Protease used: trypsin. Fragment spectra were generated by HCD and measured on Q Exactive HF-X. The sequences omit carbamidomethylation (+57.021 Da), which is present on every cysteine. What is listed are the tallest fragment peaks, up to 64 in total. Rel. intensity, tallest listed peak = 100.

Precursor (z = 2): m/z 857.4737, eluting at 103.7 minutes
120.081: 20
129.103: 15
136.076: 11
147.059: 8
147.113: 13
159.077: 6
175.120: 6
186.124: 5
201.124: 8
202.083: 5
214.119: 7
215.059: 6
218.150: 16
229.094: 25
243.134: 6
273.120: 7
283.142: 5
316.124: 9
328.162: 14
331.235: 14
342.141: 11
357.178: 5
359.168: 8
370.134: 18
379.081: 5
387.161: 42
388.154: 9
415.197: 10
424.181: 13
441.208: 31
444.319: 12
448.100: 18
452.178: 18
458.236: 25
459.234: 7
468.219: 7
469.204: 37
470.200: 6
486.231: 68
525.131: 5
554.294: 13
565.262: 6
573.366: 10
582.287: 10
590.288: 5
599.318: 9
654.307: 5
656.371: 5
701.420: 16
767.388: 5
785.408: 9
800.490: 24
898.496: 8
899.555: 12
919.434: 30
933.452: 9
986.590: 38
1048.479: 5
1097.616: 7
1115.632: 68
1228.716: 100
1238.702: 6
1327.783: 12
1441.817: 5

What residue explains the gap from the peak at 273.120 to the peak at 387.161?
Gap of 114.041 observed, consistent with residue mass 114.043 for asparagine (N).

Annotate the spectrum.
129.103 y1-H2O
147.113 y1
159.077 b2
186.124 internal NV-CO
201.124 y2-NH3
202.083 internal SN
214.119 internal NV
218.150 y2
229.094 internal NN
243.134 internal IE
273.120 b3
316.124 internal SNN
328.162 internal NNV
331.235 y3
357.178 internal VQE
359.168 a4
370.134 b4-NH3
387.161 b4
415.197 internal SNNV
444.319 y4
458.236 a5
468.219 b5-H2O
469.204 b5-NH3
486.231 b5
573.366 y5
582.287 b6-NH3
599.318 b6
701.420 y6
800.490 y7
899.555 y8
986.590 y9
1097.616 y10-H2O
1115.632 y10
1228.716 y11
1327.783 y12
1441.817 y13

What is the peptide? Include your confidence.
  ASNNVIESVVQELLAK	99%

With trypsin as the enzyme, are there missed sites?
Missed sites: 0.

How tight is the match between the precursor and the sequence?
Computed m/z 857.4727, giving +1.2 ppm error.

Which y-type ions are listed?
y1, y2, y3, y4, y5, y6, y7, y8, y9, y10, y11, y12 and y13.